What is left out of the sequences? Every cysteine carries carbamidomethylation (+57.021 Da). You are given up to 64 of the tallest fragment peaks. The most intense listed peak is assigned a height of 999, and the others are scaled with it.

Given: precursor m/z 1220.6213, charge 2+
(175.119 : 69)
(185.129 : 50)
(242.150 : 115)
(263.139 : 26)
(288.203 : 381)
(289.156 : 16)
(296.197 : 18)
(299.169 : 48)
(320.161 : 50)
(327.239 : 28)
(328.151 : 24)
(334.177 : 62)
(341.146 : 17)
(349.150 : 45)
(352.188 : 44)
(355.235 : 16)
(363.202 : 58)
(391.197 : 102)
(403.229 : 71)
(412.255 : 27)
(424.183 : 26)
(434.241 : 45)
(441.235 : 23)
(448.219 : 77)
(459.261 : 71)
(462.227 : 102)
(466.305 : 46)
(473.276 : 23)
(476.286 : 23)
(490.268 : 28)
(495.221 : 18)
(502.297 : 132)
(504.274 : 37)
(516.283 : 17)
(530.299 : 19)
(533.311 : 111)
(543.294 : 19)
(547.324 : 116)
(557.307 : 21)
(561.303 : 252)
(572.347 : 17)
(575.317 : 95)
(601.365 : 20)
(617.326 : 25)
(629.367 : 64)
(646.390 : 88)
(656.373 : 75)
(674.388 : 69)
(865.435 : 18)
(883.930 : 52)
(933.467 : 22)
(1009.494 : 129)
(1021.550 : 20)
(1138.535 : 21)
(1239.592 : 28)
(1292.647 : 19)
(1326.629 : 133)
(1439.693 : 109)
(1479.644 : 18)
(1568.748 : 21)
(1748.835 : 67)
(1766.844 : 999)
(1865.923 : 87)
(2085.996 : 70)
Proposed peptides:
- AIGIGYVPTELSTEGSTFDVDIR - confident
PTMs: none; Theoretical neutral mass: 2439.2169 Da; Share of listed intensity explained: 72%; Bonds covered: 18 of 22; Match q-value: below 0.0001; From protein: Aminomethyltransferase (gcvT, Q1D7X4); Order taken from the database: A1-I2, P8-T9, G15-S16, T17-F18
Matched peaks: 175.12 (y1) | 185.13 (b2) | 242.15 (b3) | 263.14 (internal YV) | 288.20 (y2) | 320.16 (internal GYV) | 327.24 (a4) | 328.15 (internal PTE) | 334.18 (internal IGY) | 355.24 (b4) | 391.20 (internal GIGY) | 403.23 (y3) | 412.26 (b5) | 441.24 (internal PTEL) | 502.30 (y4) | 547.32 (a6) | 557.31 (b6-H2O) | 575.32 (b6) | 617.33 (y5) | 646.39 (a7) | 656.37 (b7-H2O) | 674.39 (b7) | 865.44 (y7) | 883.93 (y16++) | 933.47 (y17++) | 1009.49 (y9) | 1138.54 (y10) | 1239.59 (y11) | 1326.63 (y12) | 1439.69 (y13) | 1568.75 (y14) | 1748.84 (y16-H2O) | 1766.84 (y16) | 1865.92 (y17) | 2086.00 (y19)

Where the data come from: Species: Myxococcus xanthus DK 1622. Enzyme: trypsin. The mass spectrometer was Q Exactive.